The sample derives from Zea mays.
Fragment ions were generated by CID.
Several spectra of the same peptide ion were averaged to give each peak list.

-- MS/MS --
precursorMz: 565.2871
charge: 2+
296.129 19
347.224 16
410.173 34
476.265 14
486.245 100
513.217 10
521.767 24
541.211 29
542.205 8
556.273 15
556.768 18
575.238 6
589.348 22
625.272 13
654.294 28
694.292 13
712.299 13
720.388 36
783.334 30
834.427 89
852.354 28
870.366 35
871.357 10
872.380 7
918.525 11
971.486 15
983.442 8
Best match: SAHNMLESLK (confident)
PTMs: none; Molecular formula: C47H80N14O16S; Monoisotopic mass: 1128.5597 Da; Matched intensity: 89%; Order not fixed by the main ion series: none
Annotation:
b3	296.129
y3	347.224
b4	410.173
y4	476.265
y8 2+	486.245
a5	513.217
y9 2+	521.767
b5	541.211
precursor-H2O 2+	556.273
precursor-NH3 2+	556.768
y5	589.348
b6	654.294
y6	720.388
b7	783.334
y7	834.427
b8-H2O	852.354
b8	870.366
b8 isotope	871.357
y8	971.486
b9	983.442